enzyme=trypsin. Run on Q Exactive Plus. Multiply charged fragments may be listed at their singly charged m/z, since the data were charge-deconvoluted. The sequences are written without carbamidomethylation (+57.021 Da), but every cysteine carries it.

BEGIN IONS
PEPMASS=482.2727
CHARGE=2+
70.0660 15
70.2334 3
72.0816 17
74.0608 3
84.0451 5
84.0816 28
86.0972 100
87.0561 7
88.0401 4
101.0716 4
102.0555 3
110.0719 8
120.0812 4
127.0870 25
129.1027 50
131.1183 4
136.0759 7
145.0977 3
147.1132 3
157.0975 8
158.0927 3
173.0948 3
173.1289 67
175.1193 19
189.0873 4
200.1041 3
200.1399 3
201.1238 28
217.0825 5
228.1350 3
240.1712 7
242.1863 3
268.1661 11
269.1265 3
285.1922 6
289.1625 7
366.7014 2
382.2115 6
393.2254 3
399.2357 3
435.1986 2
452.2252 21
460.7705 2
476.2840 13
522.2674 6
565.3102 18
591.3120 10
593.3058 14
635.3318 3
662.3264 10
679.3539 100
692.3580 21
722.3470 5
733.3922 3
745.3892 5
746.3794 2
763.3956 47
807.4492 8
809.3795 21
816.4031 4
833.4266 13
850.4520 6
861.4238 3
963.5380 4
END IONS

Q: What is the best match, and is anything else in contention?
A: LK[Carbamyl]NLYNR
Estimated probability: 85%
Next best: other (15%)

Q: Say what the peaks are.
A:
  86.0972 imm L/I
  679.3539 y5
  452.2252 y3
  175.1193 y1
  565.3102 y4
  833.4266 y6-NH3
  268.1661 b2-NH3
  662.3264 y5-NH3
  87.0561 imm N
  136.0759 imm Y
  289.1625 y2
  850.4520 y6
  285.1922 b2
  382.2115 b3-NH3
  963.5380 p
  399.2357 b3
  158.0927 y1-NH3
  435.1986 y3-NH3

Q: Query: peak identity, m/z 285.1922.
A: Ion: b2. m/z: 285.1922. Corresponds to the first 2 residues (LK), charge 1+.